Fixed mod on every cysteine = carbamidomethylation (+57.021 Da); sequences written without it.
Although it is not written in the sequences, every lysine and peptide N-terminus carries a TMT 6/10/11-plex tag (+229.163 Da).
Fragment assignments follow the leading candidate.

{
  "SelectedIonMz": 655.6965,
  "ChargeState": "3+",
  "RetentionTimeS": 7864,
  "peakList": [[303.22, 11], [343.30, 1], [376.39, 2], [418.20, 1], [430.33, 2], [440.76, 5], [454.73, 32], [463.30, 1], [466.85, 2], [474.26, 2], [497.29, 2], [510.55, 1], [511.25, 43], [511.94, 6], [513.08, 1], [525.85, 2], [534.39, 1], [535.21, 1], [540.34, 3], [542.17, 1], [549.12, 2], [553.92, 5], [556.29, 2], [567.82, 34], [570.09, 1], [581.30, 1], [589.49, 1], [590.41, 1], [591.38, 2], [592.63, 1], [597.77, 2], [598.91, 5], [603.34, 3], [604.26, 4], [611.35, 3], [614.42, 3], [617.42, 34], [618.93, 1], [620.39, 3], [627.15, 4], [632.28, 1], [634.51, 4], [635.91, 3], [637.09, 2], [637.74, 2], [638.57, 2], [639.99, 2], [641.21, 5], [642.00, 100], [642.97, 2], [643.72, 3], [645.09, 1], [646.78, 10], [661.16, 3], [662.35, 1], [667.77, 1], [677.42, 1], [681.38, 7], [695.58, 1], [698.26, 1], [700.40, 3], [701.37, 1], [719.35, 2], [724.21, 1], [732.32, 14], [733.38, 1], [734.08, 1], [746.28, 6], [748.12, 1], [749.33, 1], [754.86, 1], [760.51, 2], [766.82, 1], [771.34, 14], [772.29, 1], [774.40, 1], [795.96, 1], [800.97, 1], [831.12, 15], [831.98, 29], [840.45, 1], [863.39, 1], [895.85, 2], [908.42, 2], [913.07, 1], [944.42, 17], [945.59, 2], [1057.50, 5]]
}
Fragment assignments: {"303.22": "y2", "604.26": "y4", "661.16": "y5", "732.32": "y6", "944.42": "y8", "1057.50": "y9", "597.77": "y10++", "746.28": "y13++", "474.26": "b2", "700.40": "b4", "771.34": "b5", "908.42": "b6", "454.73": "b6++", "511.25": "b7++", "567.82": "b8++", "617.42": "b9++", "831.98": "b13++", "662.35": "y5 13C", "701.37": "b4 13C", "733.38": "y6 13C", "772.29": "b5 13C", "945.59": "y8 13C"}
Top hit: EDLLAHLIVAGWDQR
Chance of being right: 99%
Elemental formula: C86[13C]4H142N23[15N]O25
Theoretical neutral mass: 1964.0683 Da
Precursor error: -0.3 ppm
Intensity explained: 51%
Bond coverage: 10 of 14
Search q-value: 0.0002
Protein's organism: Mus musculus

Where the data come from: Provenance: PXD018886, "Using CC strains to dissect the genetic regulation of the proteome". The sample material stems from Mus musculus. Liver proteomes from male and female mice of 58 Collaborative Cross inbred strains were profiled to study genetic and sex regulation of protein abundance and map protein QTLs. Samples were multiplexed in twelve TMT11plex sets with a pooled reference channel, each fractionated before LC-MS/MS. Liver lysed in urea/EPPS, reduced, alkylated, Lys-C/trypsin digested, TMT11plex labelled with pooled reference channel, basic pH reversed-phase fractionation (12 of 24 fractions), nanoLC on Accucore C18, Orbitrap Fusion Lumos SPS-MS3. Conditions of this sample: material: liver; strain: Collaborative Cross inbred strains (mixed); mixed: 10 Collaborative Cross mice of both sexes plus pooled reference channel. Proteins were digested with trypsin. Instrument used: Orbitrap Fusion Lumos. Fragmentation used: CID. Expect fragment mass errors of up to 0.5 m/z.